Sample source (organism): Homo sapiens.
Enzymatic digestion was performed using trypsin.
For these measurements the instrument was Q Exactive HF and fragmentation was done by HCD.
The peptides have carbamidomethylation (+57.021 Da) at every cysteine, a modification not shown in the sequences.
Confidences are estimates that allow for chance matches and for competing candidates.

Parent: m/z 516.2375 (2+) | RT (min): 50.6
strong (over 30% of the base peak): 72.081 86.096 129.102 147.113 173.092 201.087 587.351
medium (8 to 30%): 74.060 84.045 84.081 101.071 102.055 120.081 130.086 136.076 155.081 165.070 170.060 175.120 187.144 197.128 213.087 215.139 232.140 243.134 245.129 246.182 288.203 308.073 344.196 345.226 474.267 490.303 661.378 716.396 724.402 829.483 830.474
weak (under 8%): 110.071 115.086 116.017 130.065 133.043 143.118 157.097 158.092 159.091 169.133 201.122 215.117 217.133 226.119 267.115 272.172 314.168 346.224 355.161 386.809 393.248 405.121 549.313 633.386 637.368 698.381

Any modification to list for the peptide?
Yes. Mods: oxidation on M1.

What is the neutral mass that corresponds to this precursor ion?
The calculation (m/z − 1.00728) × 2 returns 1030.460 Da.

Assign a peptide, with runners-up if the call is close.
M[+15.9949]CSFPFVK, confident

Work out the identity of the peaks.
{"72.081": "imm. V", "84.081": "imm. K-NH3", "120.081": "imm. F", "129.102": "y1-H2O", "130.086": "y1-NH3", "133.043": "imm. C(cam)", "147.113": "y1", "246.182": "y2", "308.073": "b2", "344.196": "int PFV", "393.248": "y3", "490.303": "y4", "637.368": "y5", "724.402": "y6"}
Further peaks fit a co-eluting peptide: AELELELGR (2+, m/z 515.28): y1 175.120, b2 201.087, y2 232.140, b3 314.168, y3 345.226, y4 474.267, y5 587.351, y6 716.396